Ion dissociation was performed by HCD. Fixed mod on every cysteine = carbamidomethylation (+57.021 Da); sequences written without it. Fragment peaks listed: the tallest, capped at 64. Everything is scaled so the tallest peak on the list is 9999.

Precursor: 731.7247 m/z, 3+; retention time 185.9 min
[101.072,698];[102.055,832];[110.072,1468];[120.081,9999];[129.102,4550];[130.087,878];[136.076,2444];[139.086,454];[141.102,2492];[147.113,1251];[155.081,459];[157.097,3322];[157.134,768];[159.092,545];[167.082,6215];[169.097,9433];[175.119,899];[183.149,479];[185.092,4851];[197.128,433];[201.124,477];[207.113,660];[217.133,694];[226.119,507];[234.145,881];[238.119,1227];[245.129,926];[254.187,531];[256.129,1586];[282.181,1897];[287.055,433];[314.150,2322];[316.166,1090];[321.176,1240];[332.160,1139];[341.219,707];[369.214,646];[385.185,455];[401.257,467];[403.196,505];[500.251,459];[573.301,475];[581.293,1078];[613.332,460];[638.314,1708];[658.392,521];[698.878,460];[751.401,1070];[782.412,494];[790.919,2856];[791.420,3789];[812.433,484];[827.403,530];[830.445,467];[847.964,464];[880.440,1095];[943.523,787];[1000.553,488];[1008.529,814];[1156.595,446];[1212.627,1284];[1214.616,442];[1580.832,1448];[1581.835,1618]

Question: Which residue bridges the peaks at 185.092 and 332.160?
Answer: For a gap of 147.068, the match is phenylalanine (F), with residue mass 147.068.

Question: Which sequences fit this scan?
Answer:
- PSFPAIPSALGFKELGPYSSK, 99%

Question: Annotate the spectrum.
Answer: 147.113 [y1], 234.145 [y2], 321.176 [y3], 581.293 [y5], 638.314 [y6], 751.401 [y7], 880.440 [y8], 1008.529 [y9], 1212.627 [y11], 698.878 [y13²⁺], 1580.832 [y15], 790.919 [y15²⁺], 185.092 [b2], 332.160 [b3], 500.251 [b5], 613.332 [b6], 129.102 [y1-H2O], 130.087 [y1-NH3], 782.412 [y15-NH3²⁺], 167.082 [b2-H2O], 314.150 [b3-H2O], 157.097 [a2], 141.102 [internal PA-CO], 155.081 [internal GP], 169.097 [internal PA], 217.133 [internal FP-CO], 238.119 [internal PSA-H2O], 245.129 [internal FP], 256.129 [internal PSA], 282.181 [internal PAI], 316.166 [internal FPA], 369.214 [internal AIPS], 403.196 [internal SFPA], 573.301 [internal PSALGF], 102.055 [Imm-E], 120.081 [Imm-F], 136.076 [Imm-Y], 791.420 [y15²⁺ 13C], 1581.835 [y15 13C]

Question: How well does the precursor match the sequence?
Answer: Referenced to the computed m/z of 731.7245, the error is +0.2 ppm.

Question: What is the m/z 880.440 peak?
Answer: The peak at m/z 880.440 is y8: the last 8 residues (ELGPYSSK), charge 1+.